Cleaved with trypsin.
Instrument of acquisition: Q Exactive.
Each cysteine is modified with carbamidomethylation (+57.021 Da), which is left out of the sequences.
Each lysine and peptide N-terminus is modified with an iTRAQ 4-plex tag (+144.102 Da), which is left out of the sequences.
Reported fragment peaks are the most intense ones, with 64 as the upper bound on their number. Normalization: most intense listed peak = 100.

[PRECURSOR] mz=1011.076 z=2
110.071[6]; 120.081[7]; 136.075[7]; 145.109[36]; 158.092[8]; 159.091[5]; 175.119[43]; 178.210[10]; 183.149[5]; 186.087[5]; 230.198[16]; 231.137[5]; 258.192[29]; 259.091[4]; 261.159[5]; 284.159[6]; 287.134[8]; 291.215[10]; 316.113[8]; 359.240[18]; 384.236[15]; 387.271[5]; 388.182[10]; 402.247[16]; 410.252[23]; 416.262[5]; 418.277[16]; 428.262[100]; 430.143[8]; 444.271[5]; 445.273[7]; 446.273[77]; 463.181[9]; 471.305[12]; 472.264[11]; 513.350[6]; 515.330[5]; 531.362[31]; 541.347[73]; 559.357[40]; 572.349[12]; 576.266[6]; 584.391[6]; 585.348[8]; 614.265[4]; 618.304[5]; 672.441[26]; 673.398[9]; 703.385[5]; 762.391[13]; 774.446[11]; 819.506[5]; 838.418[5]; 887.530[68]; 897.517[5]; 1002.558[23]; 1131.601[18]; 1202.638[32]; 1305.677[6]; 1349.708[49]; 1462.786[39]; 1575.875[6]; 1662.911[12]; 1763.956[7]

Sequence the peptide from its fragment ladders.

The precursor has m/z 1011.076 and charge 2+, which gives a neutral mass of 2020.137 Da.

y ladder (C-terminus first), start = water + proton (19.018):
y1 175.119: +156.101 = R
y3 387.271: +212.152 = possibly L/I + V
y4 515.330: +128.059 = Q
y5 572.349: +57.019 = G
y6 673.398: +101.049 = T
y7 774.446: +101.048 = T
y8 887.530: +113.084 = L/I
y9 1002.558: +115.028 = D
y10 1131.601: +129.043 = E
y11 1202.638: +71.037 = A
y12 1349.708: +147.070 = F
y13 1462.786: +113.078 = L/I
y14 1575.875: +113.089 = L/I
y15 1662.911: +87.036 = S
y16 1763.956: +101.045 = T
MH+ - last y ion: 257.19 = L/I with the terminal +144.10

Reading from the N-terminal end, the b series starts at a proton (1.007):
b1 258.192: +257.185 = L/I with the terminal +144.10
b2 359.240: +101.048 = T
b3 446.273: +87.033 = S
b4 559.357: +113.084 = L/I
b5 672.441: +113.084 = L/I
b6 819.506: +147.065 = F

These singly charged ions give only part of the sequence: LTSLLFAEDLTTGQ[212.152 Da]R. L is written for L/I.

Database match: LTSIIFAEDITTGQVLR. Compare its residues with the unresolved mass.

- VL: calculated 212.152, observed 212.152
The whole peptide comes to 2020.133 Da, against 2020.137 measured.

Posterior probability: 0.99
Fragment matches: 120.081 = immonium F; 145.109 = intact tag; 158.092 = y1-NH3; 175.119 = y1; 186.087 = GQ internal; 230.198 = a1; 258.192 = b1; 261.159 = IF internal; 287.134 = TGQ internal; 316.113 = AED internal; 359.240 = b2; 387.271 = y3; 388.182 = TTGQ internal; 418.277 = a3; 428.262 = b3-H2O; 444.271 = y8²⁺; 446.273 = b3; 463.181 = FAED internal; 515.330 = y4; 531.362 = a4; 541.347 = b4-H2O; 559.357 = b4; 572.349 = y5; 672.441 = b5; 673.398 = y6; 774.446 = y7; 819.506 = b6; 887.530 = y8; 1002.558 = y9; 1131.601 = y10; 1202.638 = y11; 1349.708 = y12; 1462.786 = y13; 1575.875 = y14; 1662.911 = y15; 1763.956 = y16